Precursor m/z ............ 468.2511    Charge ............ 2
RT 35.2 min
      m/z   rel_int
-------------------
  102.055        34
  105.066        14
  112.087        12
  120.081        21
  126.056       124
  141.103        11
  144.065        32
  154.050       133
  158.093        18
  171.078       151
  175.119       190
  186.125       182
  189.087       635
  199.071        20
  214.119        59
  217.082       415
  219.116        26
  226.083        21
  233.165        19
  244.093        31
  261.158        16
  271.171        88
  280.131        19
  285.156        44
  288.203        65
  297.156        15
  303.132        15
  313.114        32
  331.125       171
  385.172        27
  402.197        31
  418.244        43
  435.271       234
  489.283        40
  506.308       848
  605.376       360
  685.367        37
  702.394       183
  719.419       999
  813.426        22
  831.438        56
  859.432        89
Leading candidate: SENVAFLR
Probability correct: 99%
Modified residues: none; Formula: C41H66N12O13; Calculated monoisotopic mass: 934.4872 Da; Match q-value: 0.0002
Identified fragments: imm E 102.055, imm R-NH3 112.087, imm F 120.081, y1-NH3 158.093, y1 175.119, int NV-CO 186.125, a2 189.087, b2-H2O 199.071, int NV 214.119, b2 217.082, int EN-H2O 226.083, int FL-CO 233.165, int EN 244.093, int FL 261.158, int NVA 285.156, y2 288.203, a3 303.132, b3-H2O 313.114, b3 331.125, y3-NH3 418.244, y3 435.271, y4-NH3 489.283, y4 506.308, y5 605.376, y6-NH3 702.394, y6 719.419, y7-NH3 831.438

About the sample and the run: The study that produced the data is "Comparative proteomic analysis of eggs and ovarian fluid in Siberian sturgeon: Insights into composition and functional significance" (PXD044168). The sample under study is from Acipenser baerii. The protease used was trypsin. Recorded on Orbitrap Exploris 480.